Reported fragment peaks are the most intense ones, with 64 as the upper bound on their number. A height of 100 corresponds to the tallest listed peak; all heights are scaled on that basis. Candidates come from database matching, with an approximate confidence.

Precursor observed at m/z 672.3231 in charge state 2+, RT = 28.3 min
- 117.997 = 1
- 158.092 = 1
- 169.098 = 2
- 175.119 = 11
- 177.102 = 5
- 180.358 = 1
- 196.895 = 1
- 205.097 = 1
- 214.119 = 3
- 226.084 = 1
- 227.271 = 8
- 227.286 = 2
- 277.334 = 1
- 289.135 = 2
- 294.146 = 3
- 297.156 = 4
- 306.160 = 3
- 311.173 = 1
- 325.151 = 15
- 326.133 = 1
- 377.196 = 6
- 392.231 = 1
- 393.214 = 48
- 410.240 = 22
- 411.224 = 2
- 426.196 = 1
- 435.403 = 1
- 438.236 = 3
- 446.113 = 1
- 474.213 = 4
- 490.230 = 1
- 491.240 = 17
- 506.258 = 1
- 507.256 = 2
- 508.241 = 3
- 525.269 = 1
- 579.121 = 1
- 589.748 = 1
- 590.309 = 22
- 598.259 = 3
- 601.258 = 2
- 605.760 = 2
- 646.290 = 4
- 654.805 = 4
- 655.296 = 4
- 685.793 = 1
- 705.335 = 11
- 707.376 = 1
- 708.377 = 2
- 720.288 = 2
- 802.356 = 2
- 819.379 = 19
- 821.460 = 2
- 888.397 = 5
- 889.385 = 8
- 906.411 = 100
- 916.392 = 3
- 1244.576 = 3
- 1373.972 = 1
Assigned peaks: 158.092 y1-NH3 | 169.098 a2 | 175.119 y1 | 214.119 internal-VN | 226.084 internal-D(-h2o)Q | 289.135 y2-NH3 | 297.156 a3 | 306.160 y2 | 325.151 b3 | 377.196 y3 | 410.240 a4 | 426.196 internal-D(-h2o)QLS | 438.236 b4 | 474.213 y4-NH3 | 491.240 y4 | 507.256 b5-H2O | 508.241 b5-NH3 | 525.269 b5 | 590.309 y5 | 705.335 y6 | 802.356 y7-NH3 | 819.379 y7 | 888.397 y8-H2O | 889.385 y8-NH3 | 906.411 y8 | 1244.576 y11
Peptide call: VD(-h2o)QLSNDVNAMR - fairly high
Modified residues: dehydration on D2
Elemental formula: C54H90N18O20S
Error: +1.3 ppm
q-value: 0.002
Measured neutral mass: 1342.632 Da
Order not fixed by the main ion series: D2-Q3

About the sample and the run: The protease here was trypsin. MS2 fragmentation method: HCD.